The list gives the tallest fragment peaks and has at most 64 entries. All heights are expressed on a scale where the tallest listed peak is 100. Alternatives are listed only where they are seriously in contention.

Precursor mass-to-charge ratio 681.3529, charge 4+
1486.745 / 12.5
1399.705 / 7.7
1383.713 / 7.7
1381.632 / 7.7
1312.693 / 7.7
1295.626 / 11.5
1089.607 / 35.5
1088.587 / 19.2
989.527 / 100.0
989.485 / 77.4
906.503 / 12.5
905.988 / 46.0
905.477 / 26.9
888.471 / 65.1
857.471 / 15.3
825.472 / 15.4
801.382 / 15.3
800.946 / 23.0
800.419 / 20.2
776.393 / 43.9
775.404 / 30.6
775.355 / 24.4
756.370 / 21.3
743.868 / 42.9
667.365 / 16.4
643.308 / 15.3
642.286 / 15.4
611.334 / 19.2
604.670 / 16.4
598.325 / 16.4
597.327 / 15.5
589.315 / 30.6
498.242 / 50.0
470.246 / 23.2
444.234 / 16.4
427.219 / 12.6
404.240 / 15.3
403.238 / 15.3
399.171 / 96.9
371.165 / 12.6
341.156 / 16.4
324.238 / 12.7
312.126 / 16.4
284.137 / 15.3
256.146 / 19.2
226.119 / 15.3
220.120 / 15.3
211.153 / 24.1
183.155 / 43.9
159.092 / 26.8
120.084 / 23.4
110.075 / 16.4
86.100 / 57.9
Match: ASPWDVSGLPILSSSHVTLGEWVER
Probability correct: 0.90
Modifications: none
Backbone bonds with an ion: 10 of 24
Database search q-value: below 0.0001
From protein: Midasin (MDN1, Q9NU22)
Position in protein: 3080-3104
Protein's organism: Homo sapiens
Neutral mass: 2721.382 Da
Order not shown by the fragments: A1-L9, P10-I11, S15-H16, L19-E21, V23-R25
Peak labels: 403.24 [y_3]; 589.32 [y_4]; 888.47 [y_7]; 989.53 [y_8]; 1088.59 [y_9]; 1312.69 [y_11]; 1399.71 [y_12]; 1486.75 [y_13]; 743.87 [y_13^2]; 800.42 [y_14^2]; 905.48 [y_16^2]; 1295.63 [y_11-NH3]; 399.17 [int(PWD)]; 498.24 [int(PWDV)]; 86.10 [imm L/I]; 110.08 [imm H]; 159.09 [imm W]

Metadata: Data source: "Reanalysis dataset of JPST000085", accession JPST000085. Sampled organism(s): Homo sapiens. The sample: strain: 585A1 induced pluripotent stem cell line; material: cells. Proteins were proteolysed with trypsin. Acquisition was done on TripleTOF 5600.